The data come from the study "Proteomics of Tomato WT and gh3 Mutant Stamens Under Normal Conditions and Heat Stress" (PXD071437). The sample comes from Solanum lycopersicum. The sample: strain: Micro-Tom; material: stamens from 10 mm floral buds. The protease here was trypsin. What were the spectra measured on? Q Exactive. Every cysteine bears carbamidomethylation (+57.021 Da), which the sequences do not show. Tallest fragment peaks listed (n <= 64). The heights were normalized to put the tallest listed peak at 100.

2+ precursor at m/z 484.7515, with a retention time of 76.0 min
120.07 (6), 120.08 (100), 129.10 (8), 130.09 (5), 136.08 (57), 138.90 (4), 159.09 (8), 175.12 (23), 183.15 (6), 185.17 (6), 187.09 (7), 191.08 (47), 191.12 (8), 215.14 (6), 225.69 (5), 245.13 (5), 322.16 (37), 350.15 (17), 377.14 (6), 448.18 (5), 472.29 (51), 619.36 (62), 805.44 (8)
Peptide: YWFPISR
Probability correct: 0.98
Lower-ranked matches: none in contention
PTMs: none; Elemental formula: C49H65N11O10; Theoretical neutral mass: 967.4916 Da; Mass error: -3.2 ppm; Share of listed intensity explained: 76%; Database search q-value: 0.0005; Protein's organism: Solanum lycopersicum; Precursor neutral mass: 967.488 Da; Residues the ladder does not order: P4-S6
Peak assignments:
* 175.12 = y1
* 472.29 = y4
* 619.36 = y5
* 805.44 = y6
* 350.15 = b2
* 245.13 = y2-NH3
* 322.16 = a2
* 120.08 = imm. F
* 136.08 = imm. Y
* 159.09 = imm. W